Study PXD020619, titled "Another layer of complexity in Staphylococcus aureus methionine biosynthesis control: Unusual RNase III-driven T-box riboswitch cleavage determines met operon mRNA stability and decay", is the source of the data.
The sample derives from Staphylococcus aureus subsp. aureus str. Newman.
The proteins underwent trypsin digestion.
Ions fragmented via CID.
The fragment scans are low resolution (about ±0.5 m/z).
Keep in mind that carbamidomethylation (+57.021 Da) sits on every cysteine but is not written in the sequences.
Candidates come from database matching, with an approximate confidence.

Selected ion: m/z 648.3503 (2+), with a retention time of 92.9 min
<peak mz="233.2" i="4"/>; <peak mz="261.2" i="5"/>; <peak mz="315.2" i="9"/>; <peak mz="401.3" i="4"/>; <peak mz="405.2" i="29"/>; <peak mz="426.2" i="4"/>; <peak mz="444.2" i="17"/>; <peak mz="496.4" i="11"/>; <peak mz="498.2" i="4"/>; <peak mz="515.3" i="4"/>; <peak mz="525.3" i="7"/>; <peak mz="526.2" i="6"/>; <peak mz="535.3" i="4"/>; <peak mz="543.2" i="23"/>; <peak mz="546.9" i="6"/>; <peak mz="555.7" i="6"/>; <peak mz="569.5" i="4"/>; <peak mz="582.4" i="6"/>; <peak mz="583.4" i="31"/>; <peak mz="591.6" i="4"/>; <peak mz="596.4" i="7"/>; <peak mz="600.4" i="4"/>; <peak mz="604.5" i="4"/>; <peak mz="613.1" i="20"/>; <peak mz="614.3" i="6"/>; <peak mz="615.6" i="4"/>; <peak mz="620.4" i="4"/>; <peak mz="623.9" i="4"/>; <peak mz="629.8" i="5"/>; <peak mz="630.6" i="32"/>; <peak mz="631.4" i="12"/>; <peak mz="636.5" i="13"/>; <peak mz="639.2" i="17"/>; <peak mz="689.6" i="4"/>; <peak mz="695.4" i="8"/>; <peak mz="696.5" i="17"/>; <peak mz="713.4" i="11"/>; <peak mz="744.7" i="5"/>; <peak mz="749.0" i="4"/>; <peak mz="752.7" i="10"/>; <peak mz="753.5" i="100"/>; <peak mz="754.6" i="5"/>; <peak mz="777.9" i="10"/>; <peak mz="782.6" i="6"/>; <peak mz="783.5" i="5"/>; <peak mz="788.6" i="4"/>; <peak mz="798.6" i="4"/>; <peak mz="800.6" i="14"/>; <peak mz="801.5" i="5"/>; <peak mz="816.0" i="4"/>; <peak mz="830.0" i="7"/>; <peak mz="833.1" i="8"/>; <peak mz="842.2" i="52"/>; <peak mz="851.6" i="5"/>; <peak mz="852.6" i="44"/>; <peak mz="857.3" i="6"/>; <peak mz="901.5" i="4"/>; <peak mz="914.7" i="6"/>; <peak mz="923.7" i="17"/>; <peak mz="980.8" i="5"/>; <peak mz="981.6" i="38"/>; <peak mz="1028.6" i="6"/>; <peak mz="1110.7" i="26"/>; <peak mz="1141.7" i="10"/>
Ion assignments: y4 496.4 | y5 583.4 | y6 696.5 | y7 753.5 | y8 852.6 | y9 981.6 | y10 1110.7 | y11^2+ 591.6 | b3 315.2 | b4 444.2 | b5 543.2 | b6 600.4 | b7 713.4 | b10 1028.6 | b11 1141.7 | b4-18 426.2 | b5-18 525.3 | b7-18 695.4 | a5 515.3 | p-18^2+ 639.2 | y7 isotope 754.6
Proposed peptides:
1. NAEEVGLSDIIK[Label:13C(6)15N(2)] - 0.99
Mods: a heavy SILAC label on K12
Theoretical neutral mass: 1294.6860 Da
Precursor error: +0.0 ppm
Explained intensity: 52%
Cleavages seen: 10 of 11
From protein: Uncharacterized protein (NWMN_1354, A0A0H3KCS1)
Protein positions: 269-280
Protein's organism: Staphylococcus aureus
Measured neutral mass: 1294.686 Da
Residues the ladder does not order: D9-I10